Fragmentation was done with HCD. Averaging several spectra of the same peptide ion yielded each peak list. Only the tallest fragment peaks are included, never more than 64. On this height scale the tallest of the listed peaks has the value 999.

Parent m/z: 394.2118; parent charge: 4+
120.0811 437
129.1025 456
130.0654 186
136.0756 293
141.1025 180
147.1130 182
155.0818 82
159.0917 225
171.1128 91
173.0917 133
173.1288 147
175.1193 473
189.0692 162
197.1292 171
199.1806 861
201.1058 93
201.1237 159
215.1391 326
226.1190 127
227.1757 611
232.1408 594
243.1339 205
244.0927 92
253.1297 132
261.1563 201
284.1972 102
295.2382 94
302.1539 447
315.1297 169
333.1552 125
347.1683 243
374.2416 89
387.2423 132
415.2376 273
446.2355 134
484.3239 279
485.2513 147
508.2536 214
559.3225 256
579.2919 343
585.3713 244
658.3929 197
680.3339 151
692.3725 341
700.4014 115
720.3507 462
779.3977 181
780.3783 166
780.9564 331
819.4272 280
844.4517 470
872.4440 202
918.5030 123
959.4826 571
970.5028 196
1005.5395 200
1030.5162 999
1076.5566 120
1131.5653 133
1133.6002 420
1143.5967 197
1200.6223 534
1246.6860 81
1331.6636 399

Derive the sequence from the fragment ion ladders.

The precursor m/z of 394.2118 at charge 4+ translates to a neutral mass of 1572.818 Da.

y fragments, read from the C-terminus, starting with one water and one proton (19.018):
y1 175.1193: +156.1015 = R
y2 232.1408: +57.0215 = G
y3 347.1683: +115.0275 = D
y4 446.2355: +99.0672 = V
y5 559.3225: +113.0870 = L/I
y6 658.3929: +99.0704 = V
y8 844.4517: +186.0588 = perhaps A + D, or E + G (order unknown)
y9 959.4826: +115.0309 = D
y10 1030.5162: +71.0336 = A
y11 1143.5967: +113.0805 = L/I
y12 1200.6223: +57.0256 = G
From the last y ion up to MH+: 373.20 = an open gap

Result: (373.20 Da)GLAD(186.0588 Da)VLVDGR, incomplete where a mass is shown. Leu and Ile weigh the same, so both are written L.

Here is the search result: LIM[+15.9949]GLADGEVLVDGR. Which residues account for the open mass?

373.20 Da is LIM[+15.9949], whose residues add up to 373.204.
186.0588 Da is GE, whose residues add up to 186.064.
The whole peptide comes to 1572.818 Da, against 1572.818 measured.

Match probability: 0.99
Fragment annotation: y1 at 175.1193, y2 at 232.1408, y3 at 347.1683, y4 at 446.2355, y5 at 559.3225, y6 at 658.3929, y8 at 844.4517, y9 at 959.4826, y10 at 1030.5162, y11 at 1143.5967, y12 at 1200.6223, b2 at 227.1757, a2 at 199.1806, internal ADG at 244.0927